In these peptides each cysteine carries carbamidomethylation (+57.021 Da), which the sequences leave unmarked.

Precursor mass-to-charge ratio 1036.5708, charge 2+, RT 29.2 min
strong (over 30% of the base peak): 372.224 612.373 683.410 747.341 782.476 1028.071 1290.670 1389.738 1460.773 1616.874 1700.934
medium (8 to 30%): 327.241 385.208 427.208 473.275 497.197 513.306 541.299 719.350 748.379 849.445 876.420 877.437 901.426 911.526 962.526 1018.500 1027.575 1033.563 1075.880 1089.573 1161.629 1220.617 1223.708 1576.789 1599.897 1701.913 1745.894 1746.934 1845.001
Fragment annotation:
372.22: y3
473.28: y4
849.45: y7
962.53: y8
1033.56: y9
1161.63: y10
1290.67: y11
1389.74: y12
1460.77: y13
1616.87: y15
1745.89: y16
1845.00: y17
327.24: b3
513.31: b5
612.37: b6
683.41: b7
782.48: b8
911.53: b9
1223.71: b12
1599.90: b15
1700.93: b16
1027.58: prec-H2O++
1028.07: prec-NH3++
385.21: int(VEGV)
Candidates:
1. VKVEGVAVEQALTQFTPQK	99%
Modifications: none
Calculated monoisotopic mass: 2071.1314 Da
Precursor mass error: -2.1 ppm
Matched intensity: 72%
Cleavages seen: 13 of 18
Protein: AsmA family protein (MXAN_0182, Q1DFV8)
Organism: Myxococcus xanthus

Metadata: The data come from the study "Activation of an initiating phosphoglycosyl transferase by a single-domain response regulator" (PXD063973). The sample was sourced from Myxococcus xanthus DK 1622. Recorded for this sample: strain: DK1622 background; material: cells. The proteins underwent trypsin digestion. Instrument used: Orbitrap Exploris 480. Fragmentation used: HCD.